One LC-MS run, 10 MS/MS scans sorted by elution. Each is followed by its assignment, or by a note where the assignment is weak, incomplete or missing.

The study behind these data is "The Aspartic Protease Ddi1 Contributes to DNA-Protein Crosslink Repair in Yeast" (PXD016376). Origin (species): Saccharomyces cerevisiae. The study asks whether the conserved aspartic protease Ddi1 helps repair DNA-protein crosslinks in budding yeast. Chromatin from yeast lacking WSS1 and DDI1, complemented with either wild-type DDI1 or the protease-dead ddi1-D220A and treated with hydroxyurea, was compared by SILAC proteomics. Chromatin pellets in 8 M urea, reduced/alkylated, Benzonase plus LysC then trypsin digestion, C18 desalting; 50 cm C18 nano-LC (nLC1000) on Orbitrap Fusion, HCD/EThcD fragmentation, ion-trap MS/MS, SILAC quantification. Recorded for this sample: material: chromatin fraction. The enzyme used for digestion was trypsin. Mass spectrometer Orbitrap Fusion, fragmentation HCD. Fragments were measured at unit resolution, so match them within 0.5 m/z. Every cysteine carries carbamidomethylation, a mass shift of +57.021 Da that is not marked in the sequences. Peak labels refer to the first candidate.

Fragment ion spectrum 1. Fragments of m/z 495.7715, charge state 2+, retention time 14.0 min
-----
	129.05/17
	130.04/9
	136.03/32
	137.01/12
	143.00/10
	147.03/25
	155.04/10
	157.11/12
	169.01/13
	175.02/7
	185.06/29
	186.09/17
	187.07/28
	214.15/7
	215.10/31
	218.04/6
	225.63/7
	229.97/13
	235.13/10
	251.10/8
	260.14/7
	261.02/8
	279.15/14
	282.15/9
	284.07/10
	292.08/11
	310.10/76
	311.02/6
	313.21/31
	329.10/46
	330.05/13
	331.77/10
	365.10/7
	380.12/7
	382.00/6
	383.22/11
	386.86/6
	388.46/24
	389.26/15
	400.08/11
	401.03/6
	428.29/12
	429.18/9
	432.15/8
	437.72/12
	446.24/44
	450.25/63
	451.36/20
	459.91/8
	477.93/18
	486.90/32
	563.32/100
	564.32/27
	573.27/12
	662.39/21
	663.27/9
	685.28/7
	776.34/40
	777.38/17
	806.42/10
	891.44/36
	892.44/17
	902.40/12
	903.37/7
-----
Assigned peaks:
* 563.32 = y4
* 450.25 = y3
* 329.10 = b3
* 446.24 = y7++
* 776.34 = y6
* 891.44 = y7
* 486.90 = parent-H2O++
* 215.10 = b2
* 313.21 = y2
* 185.06 = y1
* 187.07 = a2
* 564.32 = y4 13C
* 662.39 = y5
* 451.36 = y3 13C
* 892.44 = y7 13C
* 777.38 = y6 13C
* 428.29 = b4
* 331.77 = y5++
* 806.42 = b7
* 282.15 = y4++
* 663.27 = y5 13C
* 432.15 = y3-H2O
Interpretation: VDNVLHQR[Label:13C(6)15N(4)]
Certainty: 0.99

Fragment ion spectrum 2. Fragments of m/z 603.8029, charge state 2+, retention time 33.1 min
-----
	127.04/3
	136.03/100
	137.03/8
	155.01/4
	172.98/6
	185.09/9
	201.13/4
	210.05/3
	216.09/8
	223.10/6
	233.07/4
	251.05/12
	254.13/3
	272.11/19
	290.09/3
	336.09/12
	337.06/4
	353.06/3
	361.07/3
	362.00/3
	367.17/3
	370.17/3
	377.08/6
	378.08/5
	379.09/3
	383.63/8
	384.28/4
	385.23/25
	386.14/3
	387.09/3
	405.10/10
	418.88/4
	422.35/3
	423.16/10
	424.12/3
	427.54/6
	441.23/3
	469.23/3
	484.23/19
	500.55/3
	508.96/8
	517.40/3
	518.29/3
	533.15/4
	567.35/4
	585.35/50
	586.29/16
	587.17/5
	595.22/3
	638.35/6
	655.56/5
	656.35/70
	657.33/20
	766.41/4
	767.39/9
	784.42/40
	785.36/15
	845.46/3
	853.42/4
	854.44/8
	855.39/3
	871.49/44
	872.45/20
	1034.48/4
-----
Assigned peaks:
* 136.03 = Imm-Y
* 656.35 = y6
* 585.35 = y5
* 871.49 = y8
* 784.42 = y7
* 385.23 = y3
* 657.33 = y6 13C
* 872.45 = y8 13C
* 272.11 = y2
* 484.23 = y4
* 586.29 = y5 13C
* 785.36 = y7 13C
* 336.09 = b3
* 423.16 = b4
* 405.10 = b4-H2O
* 767.39 = y7-NH3
* 185.09 = y1
* 854.44 = y8-NH3
* 638.35 = y6-H2O
* 172.98 = b2
* 766.41 = y7-H2O
* 155.01 = b2-H2O
* 853.42 = y8-H2O
* 533.15 = b5-H2O
* 1034.48 = y9
* 567.35 = y5-H2O
* 254.13 = y2-H2O
* 424.12 = b4 13C
* 386.14 = y3 13C
* 367.17 = y3-H2O
* 855.39 = y8-NH3 13C
Interpretation: GDYSQATVLSR[Label:13C(6)15N(4)]
Certainty: 0.99

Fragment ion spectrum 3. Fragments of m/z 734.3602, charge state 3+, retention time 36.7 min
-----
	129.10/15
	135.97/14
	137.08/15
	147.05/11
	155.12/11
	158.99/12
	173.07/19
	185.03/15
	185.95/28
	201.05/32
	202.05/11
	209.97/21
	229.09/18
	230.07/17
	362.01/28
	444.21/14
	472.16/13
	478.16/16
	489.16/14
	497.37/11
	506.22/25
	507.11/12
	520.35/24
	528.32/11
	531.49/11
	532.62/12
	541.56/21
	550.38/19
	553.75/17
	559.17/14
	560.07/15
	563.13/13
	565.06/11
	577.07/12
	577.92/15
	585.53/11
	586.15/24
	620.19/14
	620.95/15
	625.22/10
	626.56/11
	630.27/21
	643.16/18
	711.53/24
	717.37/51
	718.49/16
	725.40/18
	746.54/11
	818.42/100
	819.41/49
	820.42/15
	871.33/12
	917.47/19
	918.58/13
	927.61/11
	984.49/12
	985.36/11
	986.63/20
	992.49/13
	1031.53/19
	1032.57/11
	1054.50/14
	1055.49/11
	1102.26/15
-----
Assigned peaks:
* 818.42 = y8
* 717.37 = y7
* 819.41 = y8 13C
* 201.05 = b2
* 630.27 = y6
* 917.47 = y9
* 173.07 = a2
* 550.38 = b10++
* 1031.53 = y10
* 718.49 = y7 13C
* 129.10 = y1-H2O
* 444.21 = y4
* 559.17 = y5
* 918.58 = y9 13C
* 871.33 = b8
* 147.05 = y1
* 1032.57 = y10 13C
Interpretation: ISESTHN[Deamidated]TNNANVTSADALIK
Certainty: 0.65
Other possibilities: ISESTHNTN[Deamidated]NANVTSADALIK [0.15]
Too few site-determining ions to place the modification firmly.

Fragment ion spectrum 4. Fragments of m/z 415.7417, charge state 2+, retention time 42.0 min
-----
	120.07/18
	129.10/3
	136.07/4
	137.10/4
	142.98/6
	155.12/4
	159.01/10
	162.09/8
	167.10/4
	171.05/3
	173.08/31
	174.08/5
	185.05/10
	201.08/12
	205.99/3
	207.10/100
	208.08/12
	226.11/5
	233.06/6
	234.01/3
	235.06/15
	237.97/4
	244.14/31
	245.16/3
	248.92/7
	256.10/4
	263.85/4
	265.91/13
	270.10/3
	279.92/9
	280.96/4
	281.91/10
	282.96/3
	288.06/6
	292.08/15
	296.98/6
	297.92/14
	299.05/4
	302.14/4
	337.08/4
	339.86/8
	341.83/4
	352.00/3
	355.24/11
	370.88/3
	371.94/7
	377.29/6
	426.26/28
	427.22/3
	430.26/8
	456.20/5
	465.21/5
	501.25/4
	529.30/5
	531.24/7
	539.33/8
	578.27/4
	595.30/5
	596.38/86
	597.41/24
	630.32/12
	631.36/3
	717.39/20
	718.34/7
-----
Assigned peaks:
* 207.10 = a2
* 596.38 = y6
* 426.26 = y4
* 597.41 = y6 13C
* 120.07 = Imm-F
* 235.06 = b2
* 292.08 = b3
* 355.24 = y3
* 185.05 = y1
* 539.33 = y5
* 167.10 = y1-H2O
* 427.22 = y4 13C
Interpretation: SFGLAGIR[Label:13C(6)15N(4)]
Certainty: 0.99

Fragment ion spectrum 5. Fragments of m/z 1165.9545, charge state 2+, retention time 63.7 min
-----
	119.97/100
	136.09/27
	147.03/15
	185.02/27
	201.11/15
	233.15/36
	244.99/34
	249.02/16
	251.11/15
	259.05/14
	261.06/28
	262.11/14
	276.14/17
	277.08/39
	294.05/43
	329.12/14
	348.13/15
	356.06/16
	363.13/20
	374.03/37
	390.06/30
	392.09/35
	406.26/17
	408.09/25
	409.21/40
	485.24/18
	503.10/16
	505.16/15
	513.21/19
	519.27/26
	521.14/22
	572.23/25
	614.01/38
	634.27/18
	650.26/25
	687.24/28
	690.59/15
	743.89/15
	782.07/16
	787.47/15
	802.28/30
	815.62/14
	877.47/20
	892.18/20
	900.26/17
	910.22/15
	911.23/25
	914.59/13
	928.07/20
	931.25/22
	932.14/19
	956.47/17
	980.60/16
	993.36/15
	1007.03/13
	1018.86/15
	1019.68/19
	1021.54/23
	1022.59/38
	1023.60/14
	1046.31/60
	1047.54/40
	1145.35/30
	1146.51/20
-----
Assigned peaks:
* 119.97 = Imm-F
* 1046.31 = y8
* 294.05 = y2
* 409.21 = y3
* 277.08 = y2-NH3
* 233.15 = a2
* 392.09 = y3-NH3
* 802.28 = y6
* 390.06 = b3-H2O
* 1145.35 = y9
* 261.06 = b2
* 687.24 = y5
* 136.09 = Imm-Y
* 572.23 = y4
* 408.09 = b3
* 931.25 = y7
* 892.18 = b7-H2O
* 1146.51 = y9 13C
* 276.14 = y2-H2O
* 910.22 = b7
* 147.03 = y1
Interpretation: EMFEDEEFQVDEDDYDFK at M+1
Certainty: 0.99

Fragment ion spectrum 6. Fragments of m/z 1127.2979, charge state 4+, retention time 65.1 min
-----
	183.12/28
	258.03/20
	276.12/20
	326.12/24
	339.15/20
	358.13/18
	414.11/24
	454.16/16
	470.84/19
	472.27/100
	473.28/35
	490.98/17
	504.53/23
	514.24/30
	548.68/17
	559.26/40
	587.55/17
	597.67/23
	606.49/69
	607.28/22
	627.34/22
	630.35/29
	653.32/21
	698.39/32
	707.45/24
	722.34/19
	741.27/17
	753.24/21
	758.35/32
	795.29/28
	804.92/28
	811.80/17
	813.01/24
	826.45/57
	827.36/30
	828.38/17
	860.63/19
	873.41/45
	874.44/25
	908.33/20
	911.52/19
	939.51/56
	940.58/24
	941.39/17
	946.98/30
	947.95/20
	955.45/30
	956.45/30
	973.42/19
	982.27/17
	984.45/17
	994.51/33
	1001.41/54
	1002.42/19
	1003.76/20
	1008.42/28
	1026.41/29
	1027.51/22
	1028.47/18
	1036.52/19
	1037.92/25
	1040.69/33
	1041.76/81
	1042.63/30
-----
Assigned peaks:
* 472.27 = y4
* 606.49 = y11++
* 826.45 = b7
* 939.51 = b8
* 1001.41 = y9
* 873.41 = y8
* 559.26 = y5
* 473.28 = y4 13C
* 994.51 = b26+++
* 698.39 = b6
* 758.35 = y7
* 827.36 = b7 13C
* 514.24 = b4
* 630.35 = y6
* 874.44 = y8 13C
* 940.58 = b8 13C
* 813.01 = y15++
* 627.34 = b5
* 276.12 = y2
* 911.52 = a8
* 1002.42 = y9 13C
* 984.45 = y9-NH3
Interpretation: LREDLAQLSMQEGEDDEIEVIEHSNVISNPLQDQASPVEK at M+1
Certainty: 0.90

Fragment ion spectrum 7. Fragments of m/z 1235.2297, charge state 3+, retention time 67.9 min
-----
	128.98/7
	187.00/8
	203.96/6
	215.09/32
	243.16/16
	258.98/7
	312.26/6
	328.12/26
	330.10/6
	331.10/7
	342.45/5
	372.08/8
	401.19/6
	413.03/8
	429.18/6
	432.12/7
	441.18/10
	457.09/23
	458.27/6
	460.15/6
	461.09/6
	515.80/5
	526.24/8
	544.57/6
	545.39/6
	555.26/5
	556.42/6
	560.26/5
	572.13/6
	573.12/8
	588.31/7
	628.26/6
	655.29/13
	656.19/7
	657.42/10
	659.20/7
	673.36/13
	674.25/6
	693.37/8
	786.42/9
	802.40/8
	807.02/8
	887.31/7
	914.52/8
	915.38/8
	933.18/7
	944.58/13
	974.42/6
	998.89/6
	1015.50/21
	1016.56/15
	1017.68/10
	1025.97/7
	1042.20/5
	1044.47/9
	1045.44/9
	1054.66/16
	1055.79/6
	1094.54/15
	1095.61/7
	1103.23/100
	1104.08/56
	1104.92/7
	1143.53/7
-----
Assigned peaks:
* 1103.23 = y19++
* 215.09 = b2
* 328.12 = b3
* 457.09 = b4
* 1015.50 = y9
* 1054.66 = y18++
* 1016.56 = y9 13C
* 673.36 = b6
* 944.58 = y16++
* 655.29 = b6-H2O
* 1044.47 = b9
* 786.42 = b7
* 187.00 = a2
* 526.24 = b5-H2O
* 915.38 = b8
* 1143.53 = y10
* 1025.97 = y17++
* 656.19 = b6-H2O 13C
* 674.25 = b6 13C
* 458.27 = b4 13C
* 429.18 = a4
Interpretation: DVIESELEEFGSYPGYNNEEEEKPSLEEELAK at M+1
Certainty: 0.99

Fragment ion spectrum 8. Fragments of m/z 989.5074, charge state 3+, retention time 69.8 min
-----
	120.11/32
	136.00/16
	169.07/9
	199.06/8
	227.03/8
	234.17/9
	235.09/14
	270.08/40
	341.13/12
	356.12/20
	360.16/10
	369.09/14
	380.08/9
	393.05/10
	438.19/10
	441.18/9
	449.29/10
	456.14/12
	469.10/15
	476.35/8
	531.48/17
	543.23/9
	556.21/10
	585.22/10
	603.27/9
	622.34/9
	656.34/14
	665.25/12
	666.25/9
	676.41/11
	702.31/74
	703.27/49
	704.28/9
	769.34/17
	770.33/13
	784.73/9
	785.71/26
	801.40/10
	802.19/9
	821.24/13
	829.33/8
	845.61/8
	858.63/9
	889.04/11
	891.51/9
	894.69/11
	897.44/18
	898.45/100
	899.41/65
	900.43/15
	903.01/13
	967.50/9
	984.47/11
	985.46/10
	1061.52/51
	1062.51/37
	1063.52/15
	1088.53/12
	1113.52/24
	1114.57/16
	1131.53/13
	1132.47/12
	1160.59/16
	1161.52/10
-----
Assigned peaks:
* 898.45 = y8
* 702.31 = y6
* 899.41 = y8 13C
* 1061.52 = y9
* 1062.51 = y9 13C
* 120.11 = Imm-F
* 1113.52 = b9-H2O
* 897.44 = b7
* 531.48 = y9++
* 769.34 = b6
* 136.00 = Imm-Y
* 1160.59 = y10
* 656.34 = b5
* 1131.53 = b9
* 903.01 = b16++
* 1132.47 = b9 13C
* 984.47 = b8
* 449.29 = b7++
* 1161.52 = y10 13C
* 801.40 = y7
* 543.23 = b4
* 234.17 = y2
* 967.50 = b8-NH3
* 380.08 = b3
* 476.35 = y4
Interpretation: LHEYLLQSFPGDVSFAVYPVPEEISK at M+2
Certainty: 0.99

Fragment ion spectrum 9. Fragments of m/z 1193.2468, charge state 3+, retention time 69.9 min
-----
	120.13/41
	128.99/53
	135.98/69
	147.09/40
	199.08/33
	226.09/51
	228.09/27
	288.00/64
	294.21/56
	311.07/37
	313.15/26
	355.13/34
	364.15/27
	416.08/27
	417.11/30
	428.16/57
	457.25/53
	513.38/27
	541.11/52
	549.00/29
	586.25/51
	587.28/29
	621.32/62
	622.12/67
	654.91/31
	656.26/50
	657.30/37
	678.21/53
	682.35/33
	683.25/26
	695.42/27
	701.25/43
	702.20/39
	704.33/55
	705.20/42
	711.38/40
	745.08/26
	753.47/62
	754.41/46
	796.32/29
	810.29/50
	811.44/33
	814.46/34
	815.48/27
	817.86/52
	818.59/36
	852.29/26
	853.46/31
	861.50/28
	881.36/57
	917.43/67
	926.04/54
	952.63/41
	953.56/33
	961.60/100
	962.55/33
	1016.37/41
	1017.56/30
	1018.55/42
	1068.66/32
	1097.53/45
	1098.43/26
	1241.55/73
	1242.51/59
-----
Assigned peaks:
* 961.60 = b18++
* 1241.55 = y10
* 135.98 = Imm-Y
* 1242.51 = y10 13C
* 881.36 = b9
* 294.21 = y2
* 704.33 = b13++
* 926.04 = b17++
* 457.25 = y3
* 817.86 = b15++
* 586.25 = y4
* 226.09 = b2
* 1097.53 = b11
* 701.25 = y5
* 1016.37 = y8
* 120.13 = Imm-F
* 147.09 = y1
* 711.38 = b7
* 814.46 = y6
* 355.13 = b3
* 1068.66 = b20++
* 1017.56 = y8 13C
* 796.32 = y6-H2O
* 861.50 = b16++
* 695.42 = b13-H2O++
* 1098.43 = b11 13C
* 852.29 = b16-H2O++
* 745.08 = b14-H2O++
Interpretation: KPEPTSAVASEFYVQSEALTSLPQSDIDEYFK at M+1
Certainty: 0.98

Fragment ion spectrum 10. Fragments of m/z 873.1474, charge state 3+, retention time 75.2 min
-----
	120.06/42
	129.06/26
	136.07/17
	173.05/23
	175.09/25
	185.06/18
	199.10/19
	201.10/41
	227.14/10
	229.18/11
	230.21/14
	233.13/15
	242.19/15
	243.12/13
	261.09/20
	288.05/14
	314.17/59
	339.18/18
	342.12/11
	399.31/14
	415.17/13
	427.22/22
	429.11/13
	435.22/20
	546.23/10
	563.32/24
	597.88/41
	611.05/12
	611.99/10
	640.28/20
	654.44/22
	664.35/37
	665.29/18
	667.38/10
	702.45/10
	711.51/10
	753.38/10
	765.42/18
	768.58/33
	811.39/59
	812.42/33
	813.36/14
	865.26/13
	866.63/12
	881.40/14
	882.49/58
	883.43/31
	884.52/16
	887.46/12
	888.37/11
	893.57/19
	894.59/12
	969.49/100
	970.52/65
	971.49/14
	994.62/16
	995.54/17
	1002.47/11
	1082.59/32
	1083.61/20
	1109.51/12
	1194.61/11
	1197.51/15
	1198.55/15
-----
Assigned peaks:
* 969.49 = y8
* 970.52 = y8 13C
* 314.17 = b3
* 811.39 = y6
* 882.49 = y7
* 120.06 = Imm-F
* 201.10 = b2
* 597.88 = b11++
* 664.35 = y5
* 812.42 = y6 13C
* 768.58 = b14++
* 1082.59 = y9
* 883.43 = y7 13C
* 175.09 = y1
* 563.32 = y4
* 173.05 = a2
* 654.44 = b12++
* 427.22 = b4
* 435.22 = y3
* 1083.61 = y9 13C
* 893.57 = b8
* 765.42 = b7
* 665.29 = y5 13C
* 1197.51 = y10
* 288.05 = y2
* 894.59 = b8 13C
* 1194.61 = b11
Interpretation: AELIKPIQN[Deamidated]GEIIDISAFTQFLR
Certainty: 0.90